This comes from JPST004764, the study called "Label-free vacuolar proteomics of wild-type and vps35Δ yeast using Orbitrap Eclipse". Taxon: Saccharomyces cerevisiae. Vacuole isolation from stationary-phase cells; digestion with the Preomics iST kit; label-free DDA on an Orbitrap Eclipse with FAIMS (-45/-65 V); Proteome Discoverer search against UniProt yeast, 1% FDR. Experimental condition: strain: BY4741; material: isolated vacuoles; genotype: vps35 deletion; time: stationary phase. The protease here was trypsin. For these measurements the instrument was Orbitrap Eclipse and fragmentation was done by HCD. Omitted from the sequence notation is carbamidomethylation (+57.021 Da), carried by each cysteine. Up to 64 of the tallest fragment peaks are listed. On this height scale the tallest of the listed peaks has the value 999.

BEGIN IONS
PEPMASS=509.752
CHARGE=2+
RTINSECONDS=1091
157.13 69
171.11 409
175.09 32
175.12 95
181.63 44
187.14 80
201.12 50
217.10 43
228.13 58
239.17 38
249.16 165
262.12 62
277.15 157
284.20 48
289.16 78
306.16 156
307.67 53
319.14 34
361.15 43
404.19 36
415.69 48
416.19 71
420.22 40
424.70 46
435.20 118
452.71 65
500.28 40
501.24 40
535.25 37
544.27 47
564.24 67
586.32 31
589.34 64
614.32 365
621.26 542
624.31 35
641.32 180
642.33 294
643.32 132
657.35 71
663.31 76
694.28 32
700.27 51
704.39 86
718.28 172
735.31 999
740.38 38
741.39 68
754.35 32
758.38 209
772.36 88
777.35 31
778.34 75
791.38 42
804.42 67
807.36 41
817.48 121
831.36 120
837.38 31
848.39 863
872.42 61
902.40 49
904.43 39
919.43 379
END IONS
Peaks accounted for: 171.11 b(2), 175.12 y(1), 228.13 internal-LN, 284.20 b(3), 306.16 y(2), 415.69 y(7)-H2O²⁺, 416.19 y(7)-NH3²⁺, 424.70 y(7)²⁺, 435.20 y(3), 501.24 p-NH3²⁺, 564.24 y(4), 621.26 y(5), 718.28 y(6)-NH3, 735.31 y(6), 831.36 y(7)-NH3, 848.39 y(7), 902.40 y(8)-NH3, 919.43 y(8)
Candidate sequences:
* VALNGEEMR	0.99
Modified residues: none
Calculated mass: 1017.4913 Da
Bond coverage: 8 of 8
Protein match: Phospholipid-transporting ATPase DNF2 (DNF2, Q12675)
Location: 1122-1130
Precursor neutral mass: 1017.489 Da
Residues the ladder does not order: none